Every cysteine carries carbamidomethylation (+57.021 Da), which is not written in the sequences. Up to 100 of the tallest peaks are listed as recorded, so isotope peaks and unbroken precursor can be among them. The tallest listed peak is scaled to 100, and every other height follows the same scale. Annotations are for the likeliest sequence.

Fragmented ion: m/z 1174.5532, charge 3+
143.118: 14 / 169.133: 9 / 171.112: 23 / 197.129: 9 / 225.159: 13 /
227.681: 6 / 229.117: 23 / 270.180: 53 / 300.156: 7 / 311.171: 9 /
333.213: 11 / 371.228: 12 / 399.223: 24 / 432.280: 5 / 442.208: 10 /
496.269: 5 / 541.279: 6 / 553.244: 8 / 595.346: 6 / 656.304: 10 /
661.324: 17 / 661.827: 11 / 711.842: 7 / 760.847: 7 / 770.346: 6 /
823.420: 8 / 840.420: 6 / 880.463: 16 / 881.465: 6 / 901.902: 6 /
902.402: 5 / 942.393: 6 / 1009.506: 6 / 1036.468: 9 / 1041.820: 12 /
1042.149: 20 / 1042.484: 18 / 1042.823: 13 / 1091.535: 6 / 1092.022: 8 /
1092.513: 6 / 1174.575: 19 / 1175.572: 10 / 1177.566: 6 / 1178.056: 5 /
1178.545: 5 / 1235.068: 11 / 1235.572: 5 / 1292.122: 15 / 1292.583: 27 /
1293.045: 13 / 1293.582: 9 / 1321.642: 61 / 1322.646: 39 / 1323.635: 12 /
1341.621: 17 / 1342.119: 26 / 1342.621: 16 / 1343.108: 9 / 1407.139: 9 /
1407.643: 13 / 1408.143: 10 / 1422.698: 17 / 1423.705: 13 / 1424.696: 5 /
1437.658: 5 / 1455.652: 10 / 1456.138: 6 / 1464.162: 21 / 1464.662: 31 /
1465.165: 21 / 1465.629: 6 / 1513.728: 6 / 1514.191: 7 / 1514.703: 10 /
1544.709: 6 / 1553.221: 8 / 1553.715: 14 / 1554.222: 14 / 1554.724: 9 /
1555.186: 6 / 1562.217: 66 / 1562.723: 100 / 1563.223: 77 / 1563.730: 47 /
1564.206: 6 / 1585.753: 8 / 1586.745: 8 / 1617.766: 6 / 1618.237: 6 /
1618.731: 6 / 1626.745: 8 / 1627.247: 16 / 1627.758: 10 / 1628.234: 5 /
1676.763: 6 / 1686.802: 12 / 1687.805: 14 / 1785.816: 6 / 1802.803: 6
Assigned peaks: none made
Proposed peptides: no peptide assigned

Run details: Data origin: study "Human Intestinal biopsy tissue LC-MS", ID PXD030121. Sample species: Homo sapiens. The sample: material: colon biopsy tissue; clinical group: severe ulcerative colitis; treatment: none (no infliximab history). Enzyme used for proteolysis: trypsin. Spectra from Orbitrap Exploris 480, fragmentation method HCD.